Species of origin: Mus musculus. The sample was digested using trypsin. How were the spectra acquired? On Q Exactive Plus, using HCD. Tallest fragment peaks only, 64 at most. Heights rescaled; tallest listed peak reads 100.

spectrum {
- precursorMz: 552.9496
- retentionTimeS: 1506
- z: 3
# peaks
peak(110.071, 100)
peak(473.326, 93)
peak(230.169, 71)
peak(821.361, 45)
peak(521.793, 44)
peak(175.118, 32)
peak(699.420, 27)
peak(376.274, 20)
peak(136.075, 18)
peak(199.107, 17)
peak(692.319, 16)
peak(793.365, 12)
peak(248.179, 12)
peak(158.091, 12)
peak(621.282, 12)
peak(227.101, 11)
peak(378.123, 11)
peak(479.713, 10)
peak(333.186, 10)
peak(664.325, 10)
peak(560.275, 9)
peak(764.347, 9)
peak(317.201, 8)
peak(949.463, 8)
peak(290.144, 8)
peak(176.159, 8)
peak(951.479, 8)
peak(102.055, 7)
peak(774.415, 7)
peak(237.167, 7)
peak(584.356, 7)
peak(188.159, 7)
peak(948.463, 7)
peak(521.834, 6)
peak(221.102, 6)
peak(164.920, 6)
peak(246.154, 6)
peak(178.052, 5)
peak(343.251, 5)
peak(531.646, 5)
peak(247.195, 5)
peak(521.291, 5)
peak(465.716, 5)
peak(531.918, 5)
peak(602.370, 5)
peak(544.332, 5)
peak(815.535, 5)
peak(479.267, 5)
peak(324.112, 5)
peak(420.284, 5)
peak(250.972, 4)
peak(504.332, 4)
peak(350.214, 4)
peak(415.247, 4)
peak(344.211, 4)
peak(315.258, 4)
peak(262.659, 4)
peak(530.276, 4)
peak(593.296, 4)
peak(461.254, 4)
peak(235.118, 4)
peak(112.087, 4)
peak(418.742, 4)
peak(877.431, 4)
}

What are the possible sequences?
(+229.16)-SGSC(+57.02)AEHPEPK(+229.16), 99%

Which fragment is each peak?
- Imm-E, 102.055
- Imm-H, 110.071
- int PE-CO, 199.107
- int PE, 227.101
- whole tag, 230.169
- int HP, 235.118
- y2²⁺, 237.167
- b1, 317.201
- y4²⁺, 350.214
- y1, 376.274
- y5²⁺, 418.742
- b3, 461.254
- y2, 473.326
- b7²⁺, 479.713
- y3-H2O, 584.356
- y3, 602.370
- b4, 621.282
- a5, 664.325
- b5, 692.319
- y4, 699.420
- a6, 793.365
- b6, 821.361

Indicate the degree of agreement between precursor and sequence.
Theory gives m/z 552.9520; the error is then -4.4 ppm.

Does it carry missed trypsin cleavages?
Missed cleavages: none.